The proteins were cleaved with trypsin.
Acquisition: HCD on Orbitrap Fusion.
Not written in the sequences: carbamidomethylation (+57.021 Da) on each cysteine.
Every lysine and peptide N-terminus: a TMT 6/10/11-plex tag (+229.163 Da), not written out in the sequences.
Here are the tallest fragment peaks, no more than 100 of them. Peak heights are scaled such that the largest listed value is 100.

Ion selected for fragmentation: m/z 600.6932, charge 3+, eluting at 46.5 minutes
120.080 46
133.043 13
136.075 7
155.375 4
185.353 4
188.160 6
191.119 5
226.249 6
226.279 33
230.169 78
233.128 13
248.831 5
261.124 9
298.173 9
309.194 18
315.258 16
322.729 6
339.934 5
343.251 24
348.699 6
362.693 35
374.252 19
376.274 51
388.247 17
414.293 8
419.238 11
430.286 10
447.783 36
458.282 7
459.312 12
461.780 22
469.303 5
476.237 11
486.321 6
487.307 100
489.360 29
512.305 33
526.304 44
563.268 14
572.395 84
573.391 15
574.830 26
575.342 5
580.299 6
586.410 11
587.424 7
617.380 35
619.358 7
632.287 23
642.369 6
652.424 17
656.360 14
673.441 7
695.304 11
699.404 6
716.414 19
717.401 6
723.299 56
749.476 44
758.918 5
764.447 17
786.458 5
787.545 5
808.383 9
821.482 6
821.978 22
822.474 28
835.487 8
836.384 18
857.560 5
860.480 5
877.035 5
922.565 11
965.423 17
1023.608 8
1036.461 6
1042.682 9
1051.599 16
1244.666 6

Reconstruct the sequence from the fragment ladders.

Precursor m/z 600.6932, charge 3+, neutral mass 1799.058 Da.

y series, read from the C-terminus, beginning at water plus a proton (19.018):
y1 376.274: +357.256 = K(+229.16)
y2 489.360: +113.086 = L/I
y3 652.424: +163.064 = Y
y4 749.476: +97.052 = P
How far from the last y ion to MH+? 1050.59 = a gap (residues unknown)

b series | from N-terminus | start H+ (1.007):
b1 587.424: +586.417 = K(+229.16) with the terminal +229.16
b 922.565: +335.141 = a gap (residues unknown)
b 1051.599: +129.034 = E

That gives K[335.141]EPYLK; these steps do not settle the rest. L stands for leucine or isoleucine, which have the same mass.

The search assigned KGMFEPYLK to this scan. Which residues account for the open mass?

Gap 335.141 -> GMF (335.130)
Its calculated mass is 1799.062 Da, and the precursor gives 1799.058.

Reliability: firm
Fragment matches: 120.08: imm(F); 136.08: imm(Y); 230.17: tag ion; 322.73: b2++; 376.27: y1; 388.25: b3++; 461.78: b4++; 489.36: y2; 526.30: b5++; 574.83: b6++; 587.42: b1; 652.42: y3; 656.36: b7++; 749.48: y4; 922.57: b4; 1023.61: a5; 1051.60: b5